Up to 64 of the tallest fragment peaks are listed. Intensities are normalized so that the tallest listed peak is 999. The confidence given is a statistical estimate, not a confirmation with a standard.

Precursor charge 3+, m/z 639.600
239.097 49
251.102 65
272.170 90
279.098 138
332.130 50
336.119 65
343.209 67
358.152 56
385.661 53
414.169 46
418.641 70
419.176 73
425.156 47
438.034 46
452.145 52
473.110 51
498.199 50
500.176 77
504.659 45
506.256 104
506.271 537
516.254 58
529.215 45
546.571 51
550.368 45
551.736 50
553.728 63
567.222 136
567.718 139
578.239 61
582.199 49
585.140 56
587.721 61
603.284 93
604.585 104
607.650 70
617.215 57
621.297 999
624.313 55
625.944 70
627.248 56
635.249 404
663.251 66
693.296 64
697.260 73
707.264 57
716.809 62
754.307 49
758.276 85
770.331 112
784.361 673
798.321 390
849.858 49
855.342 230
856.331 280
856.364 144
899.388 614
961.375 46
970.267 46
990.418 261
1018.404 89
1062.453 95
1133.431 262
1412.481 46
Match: YGHGYGYGYDYDYAPR, 0.99
Chemical formula: C90H109N21O27
Monoisotopic mass: 1915.7802 Da
Bonds covered: 11 of 15
From protein: Uncharacterized protein (CCNA_03119, A0A0H3CBG2)
Position in protein: 89-104
Protein's organism: Caulobacter vibrioides
Order not fixed by the main ion series: Y1-H3, G4-Y5, P15-R16
Fragment ions:
239.097 49 n/a
251.102 65 internal YD-CO
272.170 90 y2+
279.098 138 internal YD
332.130 50 n/a
336.119 65 internal GYD
343.209 67 y3+
358.152 56 b3+
385.661 53 n/a
414.169 46 n/a
418.641 70 n/a
419.176 73 n/a
425.156 47 n/a
438.034 46 n/a
452.145 52 n/a
473.110 51 n/a
498.199 50 n/a
500.176 77 n/a
504.659 45 n/a
506.256 104 n/a
506.271 537 y4+
516.254 58 n/a
529.215 45 n/a
546.571 51 n/a
550.368 45 n/a
551.736 50 n/a
553.728 63 n/a
567.222 136 b10++
567.718 139 b10++ isotope
578.239 61 b5+
582.199 49 n/a
585.140 56 n/a
587.721 61 n/a
603.284 93 y5-H2O+
604.585 104 n/a
607.650 70 n/a
617.215 57 n/a
621.297 999 y5+
624.313 55 n/a
625.944 70 n/a
627.248 56 n/a
635.249 404 b6+
663.251 66 n/a
693.296 64 n/a
697.260 73 b12-H2O++
707.264 57 n/a
716.809 62 n/a
754.307 49 n/a
758.276 85 n/a
770.331 112 n/a
784.361 673 y6+
798.321 390 b7+
849.858 49 n/a
855.342 230 b8+
856.331 280 n/a
856.364 144 n/a
899.388 614 y7+
961.375 46 n/a
970.267 46 n/a
990.418 261 n/a
1018.404 89 b9+
1062.453 95 y8+
1133.431 262 b10+
1412.481 46 n/a

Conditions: This sample is of Caulobacter vibrioides NA1000 origin. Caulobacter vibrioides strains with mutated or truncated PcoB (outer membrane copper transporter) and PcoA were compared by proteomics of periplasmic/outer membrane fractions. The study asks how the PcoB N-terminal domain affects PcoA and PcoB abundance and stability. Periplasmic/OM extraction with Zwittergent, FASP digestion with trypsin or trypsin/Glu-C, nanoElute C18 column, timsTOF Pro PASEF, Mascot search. Recorded for this sample: strain: NA1000; medium: PYE. Protein cleavage by trypsin. Note that the instrument was timsTOF Pro.